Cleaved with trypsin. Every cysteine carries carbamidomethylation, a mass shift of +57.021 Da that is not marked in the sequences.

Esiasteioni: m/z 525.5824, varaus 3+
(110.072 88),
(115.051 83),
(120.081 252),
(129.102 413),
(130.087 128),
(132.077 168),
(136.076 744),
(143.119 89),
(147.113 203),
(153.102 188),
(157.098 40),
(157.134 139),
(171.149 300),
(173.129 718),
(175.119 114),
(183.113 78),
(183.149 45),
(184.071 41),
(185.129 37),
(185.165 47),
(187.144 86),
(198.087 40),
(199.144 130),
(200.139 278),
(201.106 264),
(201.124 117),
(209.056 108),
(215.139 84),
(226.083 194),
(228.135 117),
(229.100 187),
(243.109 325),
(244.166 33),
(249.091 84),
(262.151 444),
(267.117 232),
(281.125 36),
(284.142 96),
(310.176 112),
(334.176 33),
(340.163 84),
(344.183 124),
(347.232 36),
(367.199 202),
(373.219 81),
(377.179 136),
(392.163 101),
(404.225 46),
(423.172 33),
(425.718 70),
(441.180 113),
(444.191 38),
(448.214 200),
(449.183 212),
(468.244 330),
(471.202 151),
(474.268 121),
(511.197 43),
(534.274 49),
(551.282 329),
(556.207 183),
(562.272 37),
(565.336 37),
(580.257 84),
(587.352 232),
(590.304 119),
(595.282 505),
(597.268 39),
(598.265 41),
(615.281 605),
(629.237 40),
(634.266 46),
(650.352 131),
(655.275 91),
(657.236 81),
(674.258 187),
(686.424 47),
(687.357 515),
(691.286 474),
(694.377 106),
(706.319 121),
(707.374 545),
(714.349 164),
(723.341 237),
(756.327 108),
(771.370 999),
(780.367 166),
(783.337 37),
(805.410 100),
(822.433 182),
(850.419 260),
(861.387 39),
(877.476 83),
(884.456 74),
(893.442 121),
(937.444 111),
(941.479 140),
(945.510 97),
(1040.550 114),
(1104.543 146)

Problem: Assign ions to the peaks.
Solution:
* 147.113 = y1+
* 310.176 = y2+
* 367.199 = y3+
* 468.244 = y4+
* 615.281 = y5+
* 714.349 = y6+
* 771.370 = y7+
* 884.456 = y8+
* 941.479 = y9+
* 1104.543 = y10+
* 243.109 = b2+
* 340.163 = b3+
* 471.202 = b4+
* 634.266 = b5+
* 691.286 = b6+
* 861.387 = b8+
* 129.102 = y1-H2O+
* 130.087 = y1-NH3+
* 551.282 = y5-CH4SO+
* 597.268 = y5-H2O+
* 650.352 = y6-CH4SO+
* 707.374 = y7-CH4SO+
* 877.476 = y9-CH4SO+
* 226.083 = b2-NH3+
* 674.258 = b6-NH3+
* 228.135 = internal GLG
* 334.176 = internal YGL
* 392.163 = internal PMY
* 449.183 = internal PMYG
* 562.272 = internal PMYGL
* 136.076 = Imm-Y

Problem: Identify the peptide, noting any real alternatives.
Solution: NQPMYGLGVM[+15.9949]TGYK
Reliability: 0.99

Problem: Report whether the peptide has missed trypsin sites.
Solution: Missed cleavages: none.

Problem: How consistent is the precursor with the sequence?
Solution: With a calculated m/z of 525.5829, the error comes to -1.0 ppm.

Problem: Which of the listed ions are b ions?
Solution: b2, b3, b4, b5, b6 and b8.